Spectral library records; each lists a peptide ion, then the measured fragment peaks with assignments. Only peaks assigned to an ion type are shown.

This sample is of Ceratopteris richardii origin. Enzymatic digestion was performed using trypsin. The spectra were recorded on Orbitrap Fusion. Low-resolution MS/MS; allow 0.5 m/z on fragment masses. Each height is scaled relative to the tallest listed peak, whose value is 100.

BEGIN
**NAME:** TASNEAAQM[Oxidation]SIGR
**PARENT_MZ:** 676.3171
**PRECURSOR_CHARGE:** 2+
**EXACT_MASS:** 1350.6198
485.21 | 7 "b_5-H2O"
546.96 | 17 "y_10^2"
579.58 | 15 "y_5"
580.62 | 7 "y_5 iso1"
590.17 | 35 "y_11^2"
627.43 | 8 "b_7-H2O"
667.04 | 100 "precursor-H2O^2"
707.24 | 8 "y_6"
778.51 | 19 "y_7"
849.45 | 26 "y_8"
978.49 | 14 "y_9"
END
Probability: 99%

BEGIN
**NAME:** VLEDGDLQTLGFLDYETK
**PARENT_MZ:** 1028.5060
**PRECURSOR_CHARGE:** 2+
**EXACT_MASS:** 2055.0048
655.26 | 21 "y_5"
915.64 | 23 "y_7"
922.46 | 37 "y_16^2"
971.62 | 19 "b_9"
972.52 | 100 "y_8"
973.47 | 46 "y_8 iso1"
1066.63 | 22 "b_10-H2O"
1085.56 | 32 "y_9"
1186.66 | 44 "y_10"
1187.70 | 20 "y_10 iso1"
1297.69 | 22 "y_11-NH3"
1314.72 | 45 "y_11"
END
Probability: 99%

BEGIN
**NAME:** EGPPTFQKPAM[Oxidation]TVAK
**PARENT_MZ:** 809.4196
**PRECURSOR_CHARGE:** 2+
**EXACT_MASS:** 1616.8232
418.22 | 6 "y_4"
548.19 | 6 "y_5-NH3"
629.25 | 6 "b_6"
636.29 | 6 "y_6"
716.44 | 45 "y_13^2"
733.39 | 14 "y_7"
744.99 | 19 "y_14^2"
757.20 | 7 "b_7"
800.52 | 100 "precursor-H2O^2"
861.42 | 8 "y_8"
862.48 | 5 "y_8 iso1"
1136.62 | 8 "y_10"
1334.66 | 7 "y_12"
END
Probability: 99%